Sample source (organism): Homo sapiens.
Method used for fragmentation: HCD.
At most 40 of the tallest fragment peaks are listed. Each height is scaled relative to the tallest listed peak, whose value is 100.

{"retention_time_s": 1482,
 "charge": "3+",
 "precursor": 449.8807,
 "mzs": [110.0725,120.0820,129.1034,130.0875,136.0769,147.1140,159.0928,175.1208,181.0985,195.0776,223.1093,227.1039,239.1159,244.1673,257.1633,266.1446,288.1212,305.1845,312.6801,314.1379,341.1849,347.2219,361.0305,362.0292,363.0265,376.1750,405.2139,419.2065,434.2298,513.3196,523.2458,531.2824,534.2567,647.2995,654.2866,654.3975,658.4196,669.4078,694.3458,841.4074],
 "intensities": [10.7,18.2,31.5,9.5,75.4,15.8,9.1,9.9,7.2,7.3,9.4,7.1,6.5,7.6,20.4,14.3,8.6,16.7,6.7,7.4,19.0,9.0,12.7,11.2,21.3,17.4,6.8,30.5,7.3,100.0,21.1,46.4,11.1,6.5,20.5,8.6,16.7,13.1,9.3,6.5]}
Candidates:
1. THHFMYPESAK, probability 99%
Modified residues: none; Elemental formula: C61H86N16O17S; Calculated monoisotopic mass: 1346.6078 Da; Error: +9.3 ppm; Share of listed intensity explained: 50%; Cleavages seen: 8 of 10; Protein: CMP-N-acetylneuraminate-beta-galactosamide-alpha-2,3-sialyltransferase 2 (ST3GAL2, Q16842); Organism: Homo sapiens
Assignments:
imm. H 110.0725
imm. F 120.0820
y1-H2O 129.1034
y1-NH3 130.0875
imm. Y 136.0769
y1 147.1140
internal PE 227.1039
b2 239.1159
y5^2 266.1446
internal ESA 288.1212
y3 305.1845
internal PES 314.1379
b3 376.1750
y4 434.2298
b4 523.2458
y5 531.2824
b5 654.2866
y6 694.3458